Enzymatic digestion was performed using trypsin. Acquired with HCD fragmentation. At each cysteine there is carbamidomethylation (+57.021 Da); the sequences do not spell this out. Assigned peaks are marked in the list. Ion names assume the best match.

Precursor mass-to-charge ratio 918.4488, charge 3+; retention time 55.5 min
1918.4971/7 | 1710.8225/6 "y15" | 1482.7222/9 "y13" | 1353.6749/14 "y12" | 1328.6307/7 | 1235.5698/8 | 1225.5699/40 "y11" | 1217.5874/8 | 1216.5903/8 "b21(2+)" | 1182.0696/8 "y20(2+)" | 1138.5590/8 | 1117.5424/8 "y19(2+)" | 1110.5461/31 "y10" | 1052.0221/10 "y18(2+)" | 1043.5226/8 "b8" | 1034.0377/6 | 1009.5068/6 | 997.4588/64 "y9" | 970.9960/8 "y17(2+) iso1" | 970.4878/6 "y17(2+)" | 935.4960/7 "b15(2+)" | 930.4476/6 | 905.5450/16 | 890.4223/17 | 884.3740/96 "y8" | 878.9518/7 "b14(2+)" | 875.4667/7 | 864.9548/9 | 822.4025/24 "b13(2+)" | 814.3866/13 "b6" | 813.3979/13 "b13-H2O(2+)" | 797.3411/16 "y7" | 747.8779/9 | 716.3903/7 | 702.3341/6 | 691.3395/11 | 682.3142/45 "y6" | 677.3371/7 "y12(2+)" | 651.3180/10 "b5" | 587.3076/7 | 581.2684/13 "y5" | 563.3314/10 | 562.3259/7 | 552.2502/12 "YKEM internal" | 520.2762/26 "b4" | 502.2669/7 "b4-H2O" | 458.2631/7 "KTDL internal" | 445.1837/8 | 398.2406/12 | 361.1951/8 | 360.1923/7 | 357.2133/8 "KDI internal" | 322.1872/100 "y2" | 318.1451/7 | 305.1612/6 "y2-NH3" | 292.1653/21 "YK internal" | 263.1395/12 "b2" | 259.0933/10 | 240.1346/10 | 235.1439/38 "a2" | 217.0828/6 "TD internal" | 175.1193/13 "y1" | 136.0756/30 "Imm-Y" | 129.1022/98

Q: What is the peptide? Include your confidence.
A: VYKEMYKTDLEKDIISDTSGDFR (99%)

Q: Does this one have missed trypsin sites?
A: 3 in total, after K3, K7 and K12.

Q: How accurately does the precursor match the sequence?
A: Theoretical m/z 918.4495; mass error -0.7 ppm.

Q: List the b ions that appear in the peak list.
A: b2, b4, b5, b6, b8, b13, b14, b15 and b21.

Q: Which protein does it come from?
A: Annexin A2 (ANXA2, P07355), residues 146 to 168 (shared; other genes: 1).